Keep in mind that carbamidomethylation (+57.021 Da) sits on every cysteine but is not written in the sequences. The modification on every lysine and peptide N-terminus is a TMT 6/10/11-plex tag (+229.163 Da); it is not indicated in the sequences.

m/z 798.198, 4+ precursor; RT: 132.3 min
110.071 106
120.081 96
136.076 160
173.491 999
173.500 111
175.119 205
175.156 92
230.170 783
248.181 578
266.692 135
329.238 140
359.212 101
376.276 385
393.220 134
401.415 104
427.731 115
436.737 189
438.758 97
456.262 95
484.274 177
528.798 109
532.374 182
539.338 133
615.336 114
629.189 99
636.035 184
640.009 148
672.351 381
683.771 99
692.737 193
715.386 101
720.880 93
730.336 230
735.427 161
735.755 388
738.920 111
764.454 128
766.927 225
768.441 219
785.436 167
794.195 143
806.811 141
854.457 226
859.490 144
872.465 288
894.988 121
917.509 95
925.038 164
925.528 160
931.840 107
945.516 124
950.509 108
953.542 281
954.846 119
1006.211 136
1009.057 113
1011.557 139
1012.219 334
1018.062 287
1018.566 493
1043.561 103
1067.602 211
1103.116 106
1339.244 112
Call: EAGAGGLSIAVEGPSKAEIAFEDRK
P(correct): 0.99
Modified residues: only the fixed ones
Calculated mass: 3188.7650 Da
Intensity explained: 41%
Precursor neutral mass: 3188.763 Da
Explained peaks:
imm(F): 120.081
tag ion: 230.170
y2²⁺: 266.692
b1: 359.212
y1: 376.276
y2: 532.374
b5: 615.336
y13³⁺: 636.035
b6: 672.351
y16³⁺: 735.755
b7: 785.436
b8-H2O: 854.457
b8: 872.465
y12²⁺: 925.038
y13²⁺: 953.542
y14-H2O²⁺: 1009.057
y14²⁺: 1018.062
y14²⁺ isotope: 1018.566
y15²⁺: 1067.602
y16²⁺: 1103.116

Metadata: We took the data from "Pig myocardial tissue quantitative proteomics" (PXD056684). The sample under study is from Sus scrofa domesticus. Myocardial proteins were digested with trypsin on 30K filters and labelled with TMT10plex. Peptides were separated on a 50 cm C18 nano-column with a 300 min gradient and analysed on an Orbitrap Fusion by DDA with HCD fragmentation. Peptides were generated by digestion with trypsin. These are HCD spectra acquired on Orbitrap Fusion.